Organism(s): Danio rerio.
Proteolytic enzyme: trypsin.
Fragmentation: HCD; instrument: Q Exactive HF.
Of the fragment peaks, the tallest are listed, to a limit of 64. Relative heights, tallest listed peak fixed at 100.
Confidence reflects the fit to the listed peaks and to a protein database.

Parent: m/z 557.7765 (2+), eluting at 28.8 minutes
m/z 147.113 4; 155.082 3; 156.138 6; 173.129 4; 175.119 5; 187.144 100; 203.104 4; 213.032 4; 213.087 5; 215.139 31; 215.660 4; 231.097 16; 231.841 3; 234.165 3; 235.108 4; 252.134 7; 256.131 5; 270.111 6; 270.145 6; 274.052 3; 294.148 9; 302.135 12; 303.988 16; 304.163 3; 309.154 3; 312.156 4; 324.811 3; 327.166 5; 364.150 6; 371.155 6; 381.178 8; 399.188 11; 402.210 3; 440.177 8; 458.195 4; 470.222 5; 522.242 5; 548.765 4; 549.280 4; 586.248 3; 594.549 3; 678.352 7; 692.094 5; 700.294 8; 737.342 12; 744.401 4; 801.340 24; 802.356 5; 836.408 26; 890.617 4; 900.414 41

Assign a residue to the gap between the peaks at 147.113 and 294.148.
For a gap of 147.035, the match is methionine (M) with oxidation, with residue mass 147.035.

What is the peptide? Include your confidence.
TIVTNEYM(+15.99)K (0.99)

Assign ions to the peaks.
147.11 [y1]; 294.15 [y2]; 586.25 [y4]; 700.29 [y5]; 801.34 [y6]; 900.41 [y7]; 215.14 [b2]; 440.18 [y3-NH3]; 737.34 [y6-CH4SO]; 187.14 [a2]; 548.77 [precursor-H2O++]

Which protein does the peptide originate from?
Phosphatidylinositol transfer protein beta isoform (pitpnb, F1QRW4), residues 96 to 104 (other genes whose proteins hold it: 1).